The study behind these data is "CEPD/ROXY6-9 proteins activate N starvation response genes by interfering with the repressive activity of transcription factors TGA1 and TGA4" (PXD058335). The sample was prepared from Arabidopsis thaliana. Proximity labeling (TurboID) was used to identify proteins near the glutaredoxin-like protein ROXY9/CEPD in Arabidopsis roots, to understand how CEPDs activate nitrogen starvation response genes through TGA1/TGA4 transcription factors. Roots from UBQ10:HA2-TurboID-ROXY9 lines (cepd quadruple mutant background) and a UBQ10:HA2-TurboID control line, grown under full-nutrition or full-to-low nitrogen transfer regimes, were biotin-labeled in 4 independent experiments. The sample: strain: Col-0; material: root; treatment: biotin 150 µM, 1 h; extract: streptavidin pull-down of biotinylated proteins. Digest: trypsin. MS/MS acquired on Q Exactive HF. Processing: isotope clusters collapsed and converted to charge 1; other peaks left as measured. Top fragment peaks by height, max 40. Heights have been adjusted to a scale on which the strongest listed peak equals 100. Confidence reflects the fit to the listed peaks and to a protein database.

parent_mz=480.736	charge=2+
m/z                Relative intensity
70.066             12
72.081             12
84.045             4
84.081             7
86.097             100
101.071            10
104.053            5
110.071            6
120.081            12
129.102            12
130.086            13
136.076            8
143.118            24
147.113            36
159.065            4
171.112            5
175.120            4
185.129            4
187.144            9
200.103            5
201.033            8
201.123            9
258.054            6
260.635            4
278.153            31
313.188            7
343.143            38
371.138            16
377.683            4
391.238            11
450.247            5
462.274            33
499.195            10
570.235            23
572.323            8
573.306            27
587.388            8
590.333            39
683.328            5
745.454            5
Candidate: C(pyrocam)GGIQALMK
Estimated confidence: more likely than not, 75%
Close rivals: none of these [less likely, 25%]
Precursor neutral mass: 959.457 Da
Peaks accounted for:
147.113	y1 +K
278.153	y2 +M
391.238	y3 +L
462.274	y4 +A
590.333	y5 +Q
201.033	b2 +C(pyrocam)G
258.054	b3 +G
371.138	b4 +I
499.195	b5 +Q
570.235	b6 +A
129.102	y1-H2O
130.086	y1-NH3
573.306	y5-NH3
343.143	a4
143.118	int GI-CO
171.112	int GI
185.129	int AL
200.103	int QA
313.188	int IQA
84.045	immonium Q-NH3
84.081	immonium K-NH3
86.097	immonium L/I
101.071	immonium Q
104.053	immonium M